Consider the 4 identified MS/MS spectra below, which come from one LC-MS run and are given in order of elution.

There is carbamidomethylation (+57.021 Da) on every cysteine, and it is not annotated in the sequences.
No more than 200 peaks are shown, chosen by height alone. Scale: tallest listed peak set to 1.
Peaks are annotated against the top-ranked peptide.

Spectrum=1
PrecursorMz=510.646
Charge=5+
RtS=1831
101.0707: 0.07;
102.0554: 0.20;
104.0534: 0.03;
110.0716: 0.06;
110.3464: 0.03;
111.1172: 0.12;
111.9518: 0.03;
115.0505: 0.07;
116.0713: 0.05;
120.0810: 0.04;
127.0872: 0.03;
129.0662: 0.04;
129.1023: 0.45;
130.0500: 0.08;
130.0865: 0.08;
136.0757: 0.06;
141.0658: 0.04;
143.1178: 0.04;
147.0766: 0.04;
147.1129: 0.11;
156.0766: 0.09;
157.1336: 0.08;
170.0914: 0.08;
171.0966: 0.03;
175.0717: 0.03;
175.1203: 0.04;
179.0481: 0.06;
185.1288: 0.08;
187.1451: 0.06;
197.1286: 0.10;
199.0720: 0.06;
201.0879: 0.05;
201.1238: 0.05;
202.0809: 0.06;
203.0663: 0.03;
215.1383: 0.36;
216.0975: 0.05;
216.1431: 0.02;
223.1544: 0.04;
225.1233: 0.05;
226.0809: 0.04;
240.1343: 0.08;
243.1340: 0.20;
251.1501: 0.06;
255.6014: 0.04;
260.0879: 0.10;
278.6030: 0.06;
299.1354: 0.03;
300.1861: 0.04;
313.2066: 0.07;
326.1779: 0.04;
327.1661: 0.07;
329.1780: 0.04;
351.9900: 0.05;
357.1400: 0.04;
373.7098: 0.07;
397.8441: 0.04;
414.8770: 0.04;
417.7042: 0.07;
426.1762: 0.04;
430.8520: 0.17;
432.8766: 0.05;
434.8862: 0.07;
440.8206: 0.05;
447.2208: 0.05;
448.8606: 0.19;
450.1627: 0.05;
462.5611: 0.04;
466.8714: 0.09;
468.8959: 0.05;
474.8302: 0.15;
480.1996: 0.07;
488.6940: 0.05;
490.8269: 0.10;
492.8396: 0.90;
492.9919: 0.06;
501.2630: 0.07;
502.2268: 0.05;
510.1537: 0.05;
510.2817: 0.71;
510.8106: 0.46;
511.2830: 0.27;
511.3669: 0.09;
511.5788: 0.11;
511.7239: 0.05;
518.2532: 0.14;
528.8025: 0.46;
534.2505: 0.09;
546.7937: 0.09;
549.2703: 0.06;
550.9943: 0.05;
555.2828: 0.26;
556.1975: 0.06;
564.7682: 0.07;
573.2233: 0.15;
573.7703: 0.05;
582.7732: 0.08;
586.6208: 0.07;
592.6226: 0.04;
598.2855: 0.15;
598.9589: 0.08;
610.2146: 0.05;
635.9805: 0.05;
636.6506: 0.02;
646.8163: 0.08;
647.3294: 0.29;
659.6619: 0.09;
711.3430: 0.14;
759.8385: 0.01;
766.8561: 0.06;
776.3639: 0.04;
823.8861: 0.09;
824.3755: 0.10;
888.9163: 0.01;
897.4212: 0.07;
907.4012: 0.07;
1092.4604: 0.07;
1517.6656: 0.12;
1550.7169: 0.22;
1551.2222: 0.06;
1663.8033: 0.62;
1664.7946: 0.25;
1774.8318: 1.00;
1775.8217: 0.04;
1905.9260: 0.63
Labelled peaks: 147.1129 = y(1); 373.7098 = y(6) 2+; 518.2532 = y(9) 2+; 582.7732 = y(10) 2+; 646.8163 = y(11) 2+; 711.3430 = y(12) 2+; 1550.7169 = y(13); 1663.8033 = y(14); 598.2855 = y(15) 3+; 1905.9260 = y(16); 635.9805 = y(16) 3+; 659.6619 = y(17) 3+; 115.0505 = b(2); 573.2233 = b(6); 129.1023 = y(1)-H2O; 130.0865 = y(1)-NH3; 300.1861 = y(5)-H2O 2+; 573.7703 = y(10)-H2O 2+; 766.8561 = y(13)-H2O 2+; 823.8861 = y(14)-NH3 2+; 1774.8318 = y(15)-H2O; 226.0809 = b(3)-NH3; 426.1762 = b(5)-H2O; 556.1975 = b(6)-NH3; 101.0707 = imm. Q; 102.0554 = imm. E; 1664.7946 = y(14) isotope; 1775.8217 = y(15)-H2O isotope
Best candidate: GGQSNEALELEEKESSDEERGKK
P(correct): 99%
Alternatives: none in contention
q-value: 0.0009
Protein's organism: Mus musculus

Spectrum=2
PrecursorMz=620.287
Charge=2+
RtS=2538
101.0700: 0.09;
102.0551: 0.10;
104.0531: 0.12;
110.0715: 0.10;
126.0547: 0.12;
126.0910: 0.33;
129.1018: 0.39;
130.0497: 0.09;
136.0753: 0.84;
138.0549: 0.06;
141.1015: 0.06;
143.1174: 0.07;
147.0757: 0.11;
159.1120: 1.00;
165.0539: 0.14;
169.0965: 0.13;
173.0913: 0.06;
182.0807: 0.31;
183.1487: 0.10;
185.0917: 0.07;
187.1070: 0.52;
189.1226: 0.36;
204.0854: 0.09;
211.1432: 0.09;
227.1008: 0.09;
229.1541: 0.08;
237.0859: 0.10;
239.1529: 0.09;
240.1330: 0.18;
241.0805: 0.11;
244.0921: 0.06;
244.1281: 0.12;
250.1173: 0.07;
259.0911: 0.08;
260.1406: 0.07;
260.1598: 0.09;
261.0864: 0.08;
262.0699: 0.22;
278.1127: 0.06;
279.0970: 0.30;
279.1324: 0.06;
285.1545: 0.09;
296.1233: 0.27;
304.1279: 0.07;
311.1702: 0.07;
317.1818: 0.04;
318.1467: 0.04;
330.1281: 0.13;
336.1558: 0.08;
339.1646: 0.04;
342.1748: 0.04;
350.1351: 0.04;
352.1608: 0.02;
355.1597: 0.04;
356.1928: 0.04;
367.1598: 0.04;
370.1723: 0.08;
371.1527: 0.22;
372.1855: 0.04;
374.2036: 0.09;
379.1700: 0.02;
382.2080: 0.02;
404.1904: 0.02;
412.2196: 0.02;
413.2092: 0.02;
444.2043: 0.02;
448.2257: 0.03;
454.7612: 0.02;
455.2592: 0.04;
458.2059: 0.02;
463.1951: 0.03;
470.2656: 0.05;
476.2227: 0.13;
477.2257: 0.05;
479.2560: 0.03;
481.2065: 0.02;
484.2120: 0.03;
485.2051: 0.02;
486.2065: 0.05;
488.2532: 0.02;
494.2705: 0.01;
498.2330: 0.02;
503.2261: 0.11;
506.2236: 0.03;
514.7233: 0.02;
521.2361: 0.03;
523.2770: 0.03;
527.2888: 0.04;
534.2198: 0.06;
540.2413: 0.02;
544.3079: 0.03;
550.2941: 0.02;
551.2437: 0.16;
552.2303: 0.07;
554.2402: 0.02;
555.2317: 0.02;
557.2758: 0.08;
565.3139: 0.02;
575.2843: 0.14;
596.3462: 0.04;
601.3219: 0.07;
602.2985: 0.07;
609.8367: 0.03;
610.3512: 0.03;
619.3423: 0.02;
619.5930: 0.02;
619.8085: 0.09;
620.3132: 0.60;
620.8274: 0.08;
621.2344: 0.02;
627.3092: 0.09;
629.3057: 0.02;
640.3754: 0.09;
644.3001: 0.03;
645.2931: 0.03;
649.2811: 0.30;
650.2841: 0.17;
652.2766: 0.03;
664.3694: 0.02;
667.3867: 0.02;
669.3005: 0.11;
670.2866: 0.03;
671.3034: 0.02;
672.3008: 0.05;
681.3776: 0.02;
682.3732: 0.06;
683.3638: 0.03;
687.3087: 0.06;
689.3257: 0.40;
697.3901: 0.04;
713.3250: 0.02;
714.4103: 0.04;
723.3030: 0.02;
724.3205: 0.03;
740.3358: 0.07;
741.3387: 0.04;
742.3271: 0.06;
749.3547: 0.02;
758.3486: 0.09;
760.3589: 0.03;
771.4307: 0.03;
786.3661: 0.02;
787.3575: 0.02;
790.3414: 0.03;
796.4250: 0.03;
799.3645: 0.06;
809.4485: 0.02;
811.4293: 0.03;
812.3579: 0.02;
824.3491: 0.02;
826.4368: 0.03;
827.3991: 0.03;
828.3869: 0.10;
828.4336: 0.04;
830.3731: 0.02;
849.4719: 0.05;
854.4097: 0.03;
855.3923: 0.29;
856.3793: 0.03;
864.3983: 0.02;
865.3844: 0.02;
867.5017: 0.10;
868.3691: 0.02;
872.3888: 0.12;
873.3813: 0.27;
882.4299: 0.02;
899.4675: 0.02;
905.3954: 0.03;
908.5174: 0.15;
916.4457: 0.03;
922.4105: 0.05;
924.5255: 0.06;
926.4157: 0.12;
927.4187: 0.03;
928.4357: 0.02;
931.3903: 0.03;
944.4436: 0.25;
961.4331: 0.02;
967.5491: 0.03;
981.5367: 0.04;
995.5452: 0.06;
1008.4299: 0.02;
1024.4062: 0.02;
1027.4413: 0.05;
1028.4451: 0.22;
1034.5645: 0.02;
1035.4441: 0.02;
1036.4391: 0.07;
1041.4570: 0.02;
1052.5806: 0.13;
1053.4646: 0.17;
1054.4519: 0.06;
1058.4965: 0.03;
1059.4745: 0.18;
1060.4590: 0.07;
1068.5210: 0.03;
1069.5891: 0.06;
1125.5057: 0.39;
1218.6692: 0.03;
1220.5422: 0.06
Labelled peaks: 182.0807 = y(1); 296.1233 = y(2); 367.1598 = y(3); 551.2437 = y(5); 1053.4646 = y(9); 187.1070 = b(2); 318.1467 = b(3); 575.2843 = b(5); 689.3257 = b(6); 944.4436 = b(9); 1058.4965 = b(10); 278.1127 = y(2)-H2O; 279.0970 = y(2)-NH3; 350.1351 = y(3)-NH3; 534.2198 = y(5)-NH3; 905.3954 = y(8)-NH3; 1035.4441 = y(9)-H2O; 1036.4391 = y(9)-NH3; 169.0965 = b(2)-H2O; 557.2758 = b(5)-H2O; 672.3008 = b(6)-NH3; 855.3923 = b(8)-H2O; 856.3793 = b(8)-NH3; 1041.4570 = b(10)-NH3; 521.2361 = b(10)-NH3 2+; 159.1120 = a(2); 916.4457 = a(9); 370.1723 = internal-NPSA; 372.1855 = internal-KEN; 488.2532 = internal-VMKE; 503.2261 = internal-MKEN; 102.0551 = imm. E; 104.0531 = imm. M; 136.0753 = imm. Y
Best candidate: SVMKENPSANY
P(correct): 99%
Alternatives: none in contention
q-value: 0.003
Protein's organism: Mus musculus

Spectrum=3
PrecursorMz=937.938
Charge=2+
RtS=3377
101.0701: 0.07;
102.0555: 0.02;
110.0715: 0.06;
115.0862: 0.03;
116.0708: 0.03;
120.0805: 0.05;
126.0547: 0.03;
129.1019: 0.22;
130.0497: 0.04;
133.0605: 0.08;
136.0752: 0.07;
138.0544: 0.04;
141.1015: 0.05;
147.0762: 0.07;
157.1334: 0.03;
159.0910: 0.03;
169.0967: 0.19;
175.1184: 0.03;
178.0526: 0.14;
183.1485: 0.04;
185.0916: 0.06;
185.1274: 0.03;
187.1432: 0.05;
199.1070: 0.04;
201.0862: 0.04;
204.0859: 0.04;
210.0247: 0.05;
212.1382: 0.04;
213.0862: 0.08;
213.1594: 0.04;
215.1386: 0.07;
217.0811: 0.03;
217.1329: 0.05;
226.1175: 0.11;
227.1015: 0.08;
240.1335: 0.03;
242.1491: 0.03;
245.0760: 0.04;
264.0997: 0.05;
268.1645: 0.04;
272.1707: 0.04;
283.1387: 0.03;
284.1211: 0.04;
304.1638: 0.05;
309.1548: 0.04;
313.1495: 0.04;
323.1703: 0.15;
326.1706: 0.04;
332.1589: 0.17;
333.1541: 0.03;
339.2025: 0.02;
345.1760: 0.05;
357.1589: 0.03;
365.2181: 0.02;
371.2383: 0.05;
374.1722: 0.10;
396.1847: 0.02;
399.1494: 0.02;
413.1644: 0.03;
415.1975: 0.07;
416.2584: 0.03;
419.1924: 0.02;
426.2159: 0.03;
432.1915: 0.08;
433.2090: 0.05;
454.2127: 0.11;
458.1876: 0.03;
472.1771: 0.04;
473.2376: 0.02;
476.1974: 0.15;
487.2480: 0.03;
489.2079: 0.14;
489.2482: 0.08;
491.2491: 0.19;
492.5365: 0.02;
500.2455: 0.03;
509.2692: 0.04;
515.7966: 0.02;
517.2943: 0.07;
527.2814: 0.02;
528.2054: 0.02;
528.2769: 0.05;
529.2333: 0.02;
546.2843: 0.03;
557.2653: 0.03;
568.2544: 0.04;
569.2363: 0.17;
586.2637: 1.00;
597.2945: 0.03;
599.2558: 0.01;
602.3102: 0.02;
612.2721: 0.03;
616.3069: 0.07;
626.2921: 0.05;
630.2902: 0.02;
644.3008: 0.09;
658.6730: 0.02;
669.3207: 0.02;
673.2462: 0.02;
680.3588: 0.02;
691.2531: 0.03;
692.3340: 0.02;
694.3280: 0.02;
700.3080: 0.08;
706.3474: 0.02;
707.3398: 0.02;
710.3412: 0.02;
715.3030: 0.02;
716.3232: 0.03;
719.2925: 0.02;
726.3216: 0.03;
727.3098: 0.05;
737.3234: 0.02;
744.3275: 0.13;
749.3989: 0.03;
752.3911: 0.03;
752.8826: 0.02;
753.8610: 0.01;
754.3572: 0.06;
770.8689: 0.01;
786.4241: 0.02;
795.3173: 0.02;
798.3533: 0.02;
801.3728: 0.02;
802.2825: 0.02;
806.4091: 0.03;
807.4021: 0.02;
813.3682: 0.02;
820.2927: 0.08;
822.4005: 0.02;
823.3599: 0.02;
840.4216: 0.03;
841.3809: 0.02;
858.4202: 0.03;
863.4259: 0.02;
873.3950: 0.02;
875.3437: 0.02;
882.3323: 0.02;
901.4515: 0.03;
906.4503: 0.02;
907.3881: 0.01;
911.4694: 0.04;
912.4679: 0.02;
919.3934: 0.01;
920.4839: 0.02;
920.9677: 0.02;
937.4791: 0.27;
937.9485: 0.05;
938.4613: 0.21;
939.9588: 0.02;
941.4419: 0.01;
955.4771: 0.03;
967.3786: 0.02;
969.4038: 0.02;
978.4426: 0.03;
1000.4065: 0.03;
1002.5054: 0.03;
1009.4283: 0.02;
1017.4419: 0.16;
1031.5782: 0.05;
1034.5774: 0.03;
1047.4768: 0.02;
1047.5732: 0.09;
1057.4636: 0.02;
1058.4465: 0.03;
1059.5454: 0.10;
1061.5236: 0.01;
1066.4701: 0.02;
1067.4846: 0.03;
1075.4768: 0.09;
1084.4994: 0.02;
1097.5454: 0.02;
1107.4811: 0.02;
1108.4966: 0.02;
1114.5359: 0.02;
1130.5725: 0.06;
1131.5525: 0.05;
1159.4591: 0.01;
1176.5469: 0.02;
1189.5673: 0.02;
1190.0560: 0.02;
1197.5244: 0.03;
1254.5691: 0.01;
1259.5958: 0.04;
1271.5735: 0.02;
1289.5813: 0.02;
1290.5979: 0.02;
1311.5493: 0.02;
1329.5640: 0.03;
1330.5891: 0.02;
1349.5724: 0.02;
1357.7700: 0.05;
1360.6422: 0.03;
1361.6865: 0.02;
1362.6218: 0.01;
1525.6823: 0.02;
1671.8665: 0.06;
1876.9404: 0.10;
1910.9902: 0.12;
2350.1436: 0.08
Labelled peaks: 133.0605 = y(1); 264.0997 = y(2); 489.2079 = y(4); 586.2637 = y(5); 700.3080 = y(6); 1017.4419 = y(9); 215.1386 = b(2); 546.2843 = b(5); 955.4771 = b(10); 569.2363 = y(5)-NH3; 1000.4065 = y(9)-NH3; 365.2181 = b(4)-H2O; 528.2769 = b(5)-H2O; 840.4216 = b(9)-H2O; 187.1432 = a(2); 226.1175 = internal-PAG; 309.1548 = internal-NPP; 313.1495 = internal-PAGS; 323.1703 = internal-PPQ; 332.1589 = internal-PAY; 357.1589 = internal-PQM; 454.2127 = internal-PPQM; 500.2455 = internal-PAYPA; 626.2921 = internal-PGYNPP; 101.0701 = imm. Q; 136.0752 = imm. Y
Best candidate: TIPAYPAGSPGYNPPQMN
P(correct): 90%
Alternatives: none in contention
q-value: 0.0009
Protein's organism: Mus musculus

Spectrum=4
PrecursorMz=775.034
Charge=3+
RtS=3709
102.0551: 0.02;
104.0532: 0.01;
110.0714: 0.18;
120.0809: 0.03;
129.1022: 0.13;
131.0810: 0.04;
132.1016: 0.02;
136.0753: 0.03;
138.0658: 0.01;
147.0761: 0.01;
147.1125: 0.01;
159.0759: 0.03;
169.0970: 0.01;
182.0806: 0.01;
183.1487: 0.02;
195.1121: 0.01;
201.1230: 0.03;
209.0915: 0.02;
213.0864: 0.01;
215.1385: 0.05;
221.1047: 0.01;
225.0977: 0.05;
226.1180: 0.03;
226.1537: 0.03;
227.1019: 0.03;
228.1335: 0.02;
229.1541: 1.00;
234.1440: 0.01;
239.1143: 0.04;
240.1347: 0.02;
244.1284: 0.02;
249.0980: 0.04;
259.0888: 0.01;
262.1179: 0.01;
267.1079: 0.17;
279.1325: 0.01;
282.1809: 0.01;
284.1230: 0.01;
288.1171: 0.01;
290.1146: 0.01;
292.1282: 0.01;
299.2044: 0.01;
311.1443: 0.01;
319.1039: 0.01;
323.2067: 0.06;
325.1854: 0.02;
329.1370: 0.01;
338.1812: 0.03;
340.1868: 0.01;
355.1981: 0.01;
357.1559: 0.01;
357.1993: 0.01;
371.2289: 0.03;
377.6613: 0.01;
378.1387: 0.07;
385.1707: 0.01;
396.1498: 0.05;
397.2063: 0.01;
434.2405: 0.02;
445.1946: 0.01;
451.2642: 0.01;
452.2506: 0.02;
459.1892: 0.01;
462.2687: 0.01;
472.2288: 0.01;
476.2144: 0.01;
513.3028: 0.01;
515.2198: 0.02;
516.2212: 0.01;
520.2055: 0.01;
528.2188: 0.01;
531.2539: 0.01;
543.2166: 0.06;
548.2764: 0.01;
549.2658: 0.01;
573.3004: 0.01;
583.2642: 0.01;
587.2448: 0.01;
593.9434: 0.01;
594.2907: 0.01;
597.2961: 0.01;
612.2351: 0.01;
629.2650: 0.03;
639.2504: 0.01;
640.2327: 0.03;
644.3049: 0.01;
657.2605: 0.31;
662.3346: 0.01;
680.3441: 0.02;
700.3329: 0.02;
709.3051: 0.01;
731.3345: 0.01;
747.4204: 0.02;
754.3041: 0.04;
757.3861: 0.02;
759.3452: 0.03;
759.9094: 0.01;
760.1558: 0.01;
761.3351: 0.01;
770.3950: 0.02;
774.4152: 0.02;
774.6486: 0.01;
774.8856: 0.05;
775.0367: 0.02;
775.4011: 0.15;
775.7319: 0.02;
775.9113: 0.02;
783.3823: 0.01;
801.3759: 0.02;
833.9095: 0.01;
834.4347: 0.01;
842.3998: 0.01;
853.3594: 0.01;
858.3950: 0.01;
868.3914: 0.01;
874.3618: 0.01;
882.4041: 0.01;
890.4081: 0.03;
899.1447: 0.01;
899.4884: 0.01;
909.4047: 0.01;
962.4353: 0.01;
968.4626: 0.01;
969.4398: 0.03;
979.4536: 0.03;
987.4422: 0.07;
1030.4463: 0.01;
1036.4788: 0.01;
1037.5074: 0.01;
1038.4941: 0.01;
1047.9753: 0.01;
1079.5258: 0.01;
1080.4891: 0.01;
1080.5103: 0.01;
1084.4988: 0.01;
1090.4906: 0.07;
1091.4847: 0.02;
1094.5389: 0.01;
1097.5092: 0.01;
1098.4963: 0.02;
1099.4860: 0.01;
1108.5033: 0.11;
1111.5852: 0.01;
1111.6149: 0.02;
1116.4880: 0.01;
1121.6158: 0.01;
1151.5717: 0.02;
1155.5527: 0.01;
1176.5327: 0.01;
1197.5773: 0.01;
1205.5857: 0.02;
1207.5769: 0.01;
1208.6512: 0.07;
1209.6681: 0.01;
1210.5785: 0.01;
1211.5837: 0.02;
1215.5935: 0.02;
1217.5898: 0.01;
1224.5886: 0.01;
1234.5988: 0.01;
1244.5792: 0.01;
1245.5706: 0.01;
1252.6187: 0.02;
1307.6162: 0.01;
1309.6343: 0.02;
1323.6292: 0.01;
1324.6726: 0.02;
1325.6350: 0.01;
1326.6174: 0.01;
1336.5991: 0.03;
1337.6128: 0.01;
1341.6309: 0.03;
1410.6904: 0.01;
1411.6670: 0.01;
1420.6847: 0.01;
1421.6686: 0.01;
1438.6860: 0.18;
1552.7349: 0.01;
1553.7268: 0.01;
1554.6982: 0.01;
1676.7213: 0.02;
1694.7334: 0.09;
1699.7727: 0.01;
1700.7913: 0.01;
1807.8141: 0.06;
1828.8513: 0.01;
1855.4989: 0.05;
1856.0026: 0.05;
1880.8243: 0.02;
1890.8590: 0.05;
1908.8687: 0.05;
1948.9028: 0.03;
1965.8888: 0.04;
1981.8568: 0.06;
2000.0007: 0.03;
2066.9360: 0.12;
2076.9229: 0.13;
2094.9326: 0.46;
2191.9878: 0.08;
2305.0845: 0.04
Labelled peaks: 132.1016 = y(1); 229.1541 = y(2); 1215.5935 = y(11); 833.9095 = y(15) 2+; 267.1079 = b(2); 396.1498 = b(3); 543.2166 = b(4); 657.2605 = b(5); 329.1370 = b(5) 2+; 754.3041 = b(6); 377.6613 = b(6) 2+; 979.4536 = b(8); 1108.5033 = b(9); 1336.5991 = b(11); 1694.7334 = b(14); 1807.8141 = b(15); 1908.8687 = b(16); 1965.8888 = b(17); 2094.9326 = b(18); 1047.9753 = b(18) 2+; 2191.9878 = b(19); 340.1868 = y(3)-H2O; 397.2063 = y(4)-H2O; 1197.5773 = y(11)-H2O; 1326.6174 = y(12)-H2O; 1552.7349 = y(14)-NH3; 1084.4988 = y(19)-H2O 2+; 249.0980 = b(2)-H2O; 378.1387 = b(3)-H2O; 639.2504 = b(5)-H2O; 640.2327 = b(5)-NH3; 962.4353 = b(8)-NH3; 1090.4906 = b(9)-H2O; 1676.7213 = b(14)-H2O; 1890.8590 = b(16)-H2O; 2076.9229 = b(18)-H2O; 239.1143 = a(2); 515.2198 = a(4); 629.2650 = a(5); 1080.5103 = a(9); 2066.9360 = a(18); 775.0367 = p 3+; 131.0810 = internal-TG-CO; 159.0759 = internal-TG; 195.1121 = internal-PP; 209.0915 = internal-EP-H2O; 215.1385 = internal-IT; 226.1537 = internal-PK; 227.1019 = internal-EP; 244.1284 = internal-KD; 262.1179 = internal-FN; 284.1230 = internal-GEP; 288.1171 = internal-TGE; 323.2067 = internal-PPK; 355.1981 = internal-PKE; 385.1707 = internal-TGEP; 445.1946 = internal-DDIT; 452.2506 = internal-PPKE; 520.2055 = internal-EEFN; 587.2448 = internal-PMKDD; 680.3441 = internal-PPKEPM; 700.3329 = internal-PMKDDI; 102.0551 = imm. E; 104.0532 = imm. M; 110.0714 = imm. H; 120.0809 = imm. F; 516.2212 = a(4) isotope; 1091.4847 = b(9)-H2O isotope; 1337.6128 = b(11) isotope; 1553.7268 = y(14)-NH3 isotope
Best candidate: HEEFNPPKEPMKDDITGEPL
P(correct): 99%
Alternatives: none in contention
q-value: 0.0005
Protein's organism: Mus musculus

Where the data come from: Organism: Mus musculus. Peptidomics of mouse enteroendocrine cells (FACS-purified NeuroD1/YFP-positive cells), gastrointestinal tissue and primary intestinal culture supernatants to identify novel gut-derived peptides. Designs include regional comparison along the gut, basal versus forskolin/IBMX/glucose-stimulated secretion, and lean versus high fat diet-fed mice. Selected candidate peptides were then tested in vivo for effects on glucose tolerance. The peptides were not produced by a protease digestion step. Data were collected on Q Exactive.